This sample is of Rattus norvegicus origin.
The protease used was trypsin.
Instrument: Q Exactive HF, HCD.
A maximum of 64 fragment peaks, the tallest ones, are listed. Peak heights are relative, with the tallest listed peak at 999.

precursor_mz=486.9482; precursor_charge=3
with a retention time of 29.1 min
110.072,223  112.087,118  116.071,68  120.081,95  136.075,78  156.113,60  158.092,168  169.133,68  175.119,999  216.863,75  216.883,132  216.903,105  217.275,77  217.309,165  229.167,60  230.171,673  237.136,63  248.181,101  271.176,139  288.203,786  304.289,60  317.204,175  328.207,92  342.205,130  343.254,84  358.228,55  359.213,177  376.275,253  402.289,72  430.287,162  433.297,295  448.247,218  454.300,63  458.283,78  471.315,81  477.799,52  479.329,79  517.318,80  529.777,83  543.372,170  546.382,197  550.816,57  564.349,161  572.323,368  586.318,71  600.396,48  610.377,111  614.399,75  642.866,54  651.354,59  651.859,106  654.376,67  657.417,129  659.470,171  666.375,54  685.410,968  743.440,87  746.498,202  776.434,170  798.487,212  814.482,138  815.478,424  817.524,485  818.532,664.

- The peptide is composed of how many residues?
  10 residues.

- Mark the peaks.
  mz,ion
175.119,y1 +R
288.203,y2 +L
564.349,y4 +YL
776.434,y6 +PD
550.816,y9²⁺ +APR
359.213,b1 +[+229.1629]-E
342.205,b4²⁺ +APR
448.247,b6²⁺ +PD
529.777,b7²⁺ +Y
586.318,b8²⁺ +L
642.866,b9²⁺ +L
158.092,y1-NH3
271.176,y2-NH3
666.375,b4-NH3
112.087,imm. R-NH3
136.075,imm. Y
230.171,cleaved tag

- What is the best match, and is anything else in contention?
  [+229.1629]-EAPRPDYLLR
Confidence in the match: very strong
Could also be: none

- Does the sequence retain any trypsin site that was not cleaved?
  None were missed.